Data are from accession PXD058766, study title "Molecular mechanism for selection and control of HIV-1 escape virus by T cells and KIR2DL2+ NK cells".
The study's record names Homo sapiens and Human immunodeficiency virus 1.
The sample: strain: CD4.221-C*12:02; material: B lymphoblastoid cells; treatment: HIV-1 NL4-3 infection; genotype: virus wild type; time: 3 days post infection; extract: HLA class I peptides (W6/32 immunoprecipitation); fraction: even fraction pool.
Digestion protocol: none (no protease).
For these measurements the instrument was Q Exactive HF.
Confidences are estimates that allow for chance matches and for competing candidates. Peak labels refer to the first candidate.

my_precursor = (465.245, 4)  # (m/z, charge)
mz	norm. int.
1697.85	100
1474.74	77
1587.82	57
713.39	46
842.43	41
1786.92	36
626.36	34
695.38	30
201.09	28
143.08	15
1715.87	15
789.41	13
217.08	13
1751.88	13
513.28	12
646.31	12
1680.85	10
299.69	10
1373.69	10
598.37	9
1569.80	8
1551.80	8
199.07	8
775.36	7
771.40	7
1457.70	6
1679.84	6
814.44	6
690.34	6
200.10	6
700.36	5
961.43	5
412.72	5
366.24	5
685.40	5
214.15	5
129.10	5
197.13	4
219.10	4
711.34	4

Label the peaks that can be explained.
y2 +AE: 219.10
y6: 646.31
y7 +E: 775.36
y8 +W: 961.43
y11 +QRK: 1373.69
y12 +T: 1474.74
y13 +I: 1587.82
y14 +Q: 1715.87
y15 +A: 1786.92
b2 +AA: 143.08
y2-H2O: 201.09
y12-NH3: 1457.70
y13-H2O: 1569.80
y14-H2O: 1697.85
internal AQ: 200.10

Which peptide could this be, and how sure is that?
AAQITQRKWEAAREAE (prob. 99%)